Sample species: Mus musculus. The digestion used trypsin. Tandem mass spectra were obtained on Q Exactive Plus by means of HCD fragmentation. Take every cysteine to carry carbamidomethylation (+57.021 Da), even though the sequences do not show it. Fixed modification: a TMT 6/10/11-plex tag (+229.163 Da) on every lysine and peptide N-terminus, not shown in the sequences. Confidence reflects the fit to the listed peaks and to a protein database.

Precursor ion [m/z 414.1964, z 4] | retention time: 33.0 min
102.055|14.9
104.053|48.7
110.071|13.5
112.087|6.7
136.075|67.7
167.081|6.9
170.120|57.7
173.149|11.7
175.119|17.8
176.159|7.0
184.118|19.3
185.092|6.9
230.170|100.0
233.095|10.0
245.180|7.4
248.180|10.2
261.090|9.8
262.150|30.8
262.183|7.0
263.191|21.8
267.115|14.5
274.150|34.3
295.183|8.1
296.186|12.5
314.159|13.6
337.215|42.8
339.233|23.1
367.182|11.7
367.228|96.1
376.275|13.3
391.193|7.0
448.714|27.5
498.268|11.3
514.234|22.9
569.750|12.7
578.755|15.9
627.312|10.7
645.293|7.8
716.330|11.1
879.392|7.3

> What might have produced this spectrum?
  HMEMYADRESR	confident

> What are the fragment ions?
Imm-E at 102.055, Imm-M at 104.053, Imm-H at 110.071, Imm-R-NH3 at 112.087, Imm-Y at 136.075, y1 at 175.119, b1 2+ at 184.118, cleaved tag at 230.170, internal-ME-CO at 233.095, internal-ME at 261.090, y2 at 262.150, y4 2+ at 274.150, b3 2+ at 314.159, a1 at 339.233, y6 2+ at 367.182, b1 at 367.228, y3 at 391.193, y7 2+ at 448.714, b2 at 498.268, y8 2+ at 514.234, y9-H2O 2+ at 569.750, y9 2+ at 578.755, b3 at 627.312, y5-NH3 at 645.293, y6-NH3 at 716.330, y7-NH3 at 879.392

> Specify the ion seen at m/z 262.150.
The annotation at m/z 262.150 is y2, which stands for the last 2 residues (SR), charge 1+.

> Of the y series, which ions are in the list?
y1, y2, y3, y4, y6, y7, y8 and y9.

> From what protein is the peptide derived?
Acetyl-CoA carboxylase 1 (Acaca, Q5SWU9), residues 2103 to 2113.

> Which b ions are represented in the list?
b1, b2 and b3.